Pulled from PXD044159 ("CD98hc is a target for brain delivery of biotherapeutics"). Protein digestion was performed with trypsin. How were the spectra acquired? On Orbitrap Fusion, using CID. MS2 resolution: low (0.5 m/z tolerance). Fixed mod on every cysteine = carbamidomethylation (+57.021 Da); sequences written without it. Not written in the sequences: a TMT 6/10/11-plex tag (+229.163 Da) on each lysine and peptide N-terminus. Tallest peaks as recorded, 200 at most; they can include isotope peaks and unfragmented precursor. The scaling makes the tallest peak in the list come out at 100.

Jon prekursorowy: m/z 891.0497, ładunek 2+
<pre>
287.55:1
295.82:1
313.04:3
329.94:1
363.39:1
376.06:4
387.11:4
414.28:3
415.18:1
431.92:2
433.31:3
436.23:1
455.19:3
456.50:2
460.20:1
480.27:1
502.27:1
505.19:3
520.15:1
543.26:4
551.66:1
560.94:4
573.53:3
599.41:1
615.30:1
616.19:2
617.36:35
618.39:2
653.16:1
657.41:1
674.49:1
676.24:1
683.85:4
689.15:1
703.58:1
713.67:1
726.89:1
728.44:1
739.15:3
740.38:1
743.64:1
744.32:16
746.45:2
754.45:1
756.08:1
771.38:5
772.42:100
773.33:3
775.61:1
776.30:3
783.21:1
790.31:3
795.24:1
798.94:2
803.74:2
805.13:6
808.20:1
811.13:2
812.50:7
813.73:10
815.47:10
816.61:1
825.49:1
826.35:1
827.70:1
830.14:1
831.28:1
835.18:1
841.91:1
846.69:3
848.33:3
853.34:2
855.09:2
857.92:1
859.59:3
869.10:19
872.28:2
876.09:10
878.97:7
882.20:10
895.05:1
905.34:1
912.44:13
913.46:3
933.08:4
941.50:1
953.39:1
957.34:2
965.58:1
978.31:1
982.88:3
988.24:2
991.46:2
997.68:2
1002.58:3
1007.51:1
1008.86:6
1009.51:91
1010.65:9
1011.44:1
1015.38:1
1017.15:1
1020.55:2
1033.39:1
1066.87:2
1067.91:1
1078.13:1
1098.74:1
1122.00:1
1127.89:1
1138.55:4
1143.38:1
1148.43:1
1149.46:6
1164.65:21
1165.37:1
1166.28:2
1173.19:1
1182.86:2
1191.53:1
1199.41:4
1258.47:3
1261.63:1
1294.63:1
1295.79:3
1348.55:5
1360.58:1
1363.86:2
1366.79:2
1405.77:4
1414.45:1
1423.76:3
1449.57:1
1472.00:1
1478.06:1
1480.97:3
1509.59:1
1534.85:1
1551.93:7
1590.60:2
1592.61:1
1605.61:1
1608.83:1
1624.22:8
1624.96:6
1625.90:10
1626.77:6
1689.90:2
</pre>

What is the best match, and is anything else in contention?
1. GQKPPPTPSGK - 99%

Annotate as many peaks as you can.
376.06 → y1
387.11 → a2
433.31 → y2
505.19 → y8++
617.36 → y4
618.39 → y4 iso1
683.85 → y9++
744.32 → a3
772.42 → b3
773.33 → b3 iso1
815.47 → y6
816.61 → y6 iso1
882.20 → precursor-H2O++
912.44 → y7
913.46 → y7 iso1
1009.51 → y8
1010.65 → y8 iso1
1164.65 → b7
1405.77 → b10

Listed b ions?
b3, b7 and b10.